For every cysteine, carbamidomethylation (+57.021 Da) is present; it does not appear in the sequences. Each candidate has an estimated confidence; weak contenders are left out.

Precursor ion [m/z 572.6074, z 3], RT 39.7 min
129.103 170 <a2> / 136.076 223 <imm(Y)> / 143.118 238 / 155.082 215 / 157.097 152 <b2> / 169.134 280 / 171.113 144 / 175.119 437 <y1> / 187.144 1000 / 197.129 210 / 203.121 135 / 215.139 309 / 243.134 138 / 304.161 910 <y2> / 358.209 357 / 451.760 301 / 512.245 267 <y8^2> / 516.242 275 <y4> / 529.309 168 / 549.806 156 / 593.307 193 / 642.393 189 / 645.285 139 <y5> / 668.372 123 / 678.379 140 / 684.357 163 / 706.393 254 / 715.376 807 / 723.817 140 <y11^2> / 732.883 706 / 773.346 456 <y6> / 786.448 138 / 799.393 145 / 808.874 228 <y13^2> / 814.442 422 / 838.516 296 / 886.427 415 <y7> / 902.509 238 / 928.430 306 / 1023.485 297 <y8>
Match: VGIEYMHIQEPDER, near certain
Modifications: none; Molecular formula: C74H114N20O25S; Precursor error: +1.1 ppm; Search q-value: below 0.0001; Species: Frankia alni; Neutral mass: 1714.800 Da; Residues whose order the peaks leave open: E4-M6, P11-D12

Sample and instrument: Taxon: Frankia alni ACN14a. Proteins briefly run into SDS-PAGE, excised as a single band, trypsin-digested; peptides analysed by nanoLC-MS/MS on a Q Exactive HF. Sample conditions: strain: ACN14a. Digested with trypsin.